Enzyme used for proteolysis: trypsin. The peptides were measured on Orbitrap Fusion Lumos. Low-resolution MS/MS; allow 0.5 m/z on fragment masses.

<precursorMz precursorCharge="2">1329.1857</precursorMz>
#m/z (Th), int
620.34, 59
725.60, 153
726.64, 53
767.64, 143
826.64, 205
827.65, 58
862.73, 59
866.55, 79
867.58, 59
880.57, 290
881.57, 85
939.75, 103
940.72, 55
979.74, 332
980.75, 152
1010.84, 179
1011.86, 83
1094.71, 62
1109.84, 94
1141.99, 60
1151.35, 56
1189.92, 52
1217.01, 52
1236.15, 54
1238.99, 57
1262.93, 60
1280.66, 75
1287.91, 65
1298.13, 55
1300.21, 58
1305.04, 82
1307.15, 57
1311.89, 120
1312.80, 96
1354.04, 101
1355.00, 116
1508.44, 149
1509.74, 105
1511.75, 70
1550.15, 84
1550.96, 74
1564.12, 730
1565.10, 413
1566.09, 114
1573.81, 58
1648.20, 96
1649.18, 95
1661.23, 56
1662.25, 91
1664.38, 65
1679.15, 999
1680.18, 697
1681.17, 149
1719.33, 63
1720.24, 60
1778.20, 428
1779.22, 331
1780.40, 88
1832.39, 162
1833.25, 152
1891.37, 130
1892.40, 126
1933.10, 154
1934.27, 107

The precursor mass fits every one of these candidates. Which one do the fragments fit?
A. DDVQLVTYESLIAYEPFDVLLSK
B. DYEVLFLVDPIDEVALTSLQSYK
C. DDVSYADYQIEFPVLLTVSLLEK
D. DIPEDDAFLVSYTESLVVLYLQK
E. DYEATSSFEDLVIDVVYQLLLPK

B: DYEVLFLVDPIDEVALTSLQSYK. b and y ions that find a matching peak: 1 for A, 22 for B, 1 for C, 1 for D and 1 for E.

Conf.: 99%
Ions assigned:
- 725.60: y6
- 826.64: y7
- 939.75: y8
- 1010.84: y9
- 1109.84: y10
- 1238.99: y11
- 1354.04: y12
- 1564.12: y14
- 1679.15: y15
- 1778.20: y16
- 1891.37: y17
- 767.64: b6
- 880.57: b7
- 979.74: b8
- 1094.71: b9
- 1305.04: b11
- 1648.20: b14
- 1933.10: b17
- 1661.23: y15-H2O
- 1262.93: y22-H2O(2+)
- 862.73: b7-H2O
- 1287.91: b11-NH3
- 726.64: y6 isotope
- 827.65: y7 isotope
- 881.57: b7 isotope
- 940.72: y8 isotope
- 980.75: b8 isotope
- 1011.86: y9 isotope
- 1565.10: y14 isotope
- 1649.18: b14 isotope
- 1680.18: y15 isotope
- 1779.22: y16 isotope
- 1892.40: y17 isotope
- 1934.27: b17 isotope